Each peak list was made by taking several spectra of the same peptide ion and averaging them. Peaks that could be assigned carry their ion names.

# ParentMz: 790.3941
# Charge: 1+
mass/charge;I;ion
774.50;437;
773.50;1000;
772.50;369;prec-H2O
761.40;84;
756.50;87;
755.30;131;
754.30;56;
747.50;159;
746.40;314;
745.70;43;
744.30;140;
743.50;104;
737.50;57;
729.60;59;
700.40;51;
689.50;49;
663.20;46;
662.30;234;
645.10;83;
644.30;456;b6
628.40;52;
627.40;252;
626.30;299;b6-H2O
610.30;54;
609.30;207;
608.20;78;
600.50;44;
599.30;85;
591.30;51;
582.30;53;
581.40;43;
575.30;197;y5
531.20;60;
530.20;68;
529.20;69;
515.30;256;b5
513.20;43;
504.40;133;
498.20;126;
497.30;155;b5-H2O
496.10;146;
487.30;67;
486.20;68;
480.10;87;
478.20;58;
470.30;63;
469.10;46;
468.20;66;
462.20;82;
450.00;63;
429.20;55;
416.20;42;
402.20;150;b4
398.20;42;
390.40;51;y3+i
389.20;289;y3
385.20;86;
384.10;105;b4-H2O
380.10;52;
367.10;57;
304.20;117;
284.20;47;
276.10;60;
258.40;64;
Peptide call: TNADLEK
Chance of being right: 99%
PTMs: none | Chemical formula: C32H55N9O14 | Protein match: Beta-ketoacyl-[acyl-carrier-protein] synthase III (fabH, P0A6R0) | Taxon: Escherichia coli | Order not fixed by the main ion series: T1-N2, A3-D4

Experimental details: The specimen is from Escherichia coli. The fragmentation method was CID. Fragment m/z values are accurate only to about 0.5.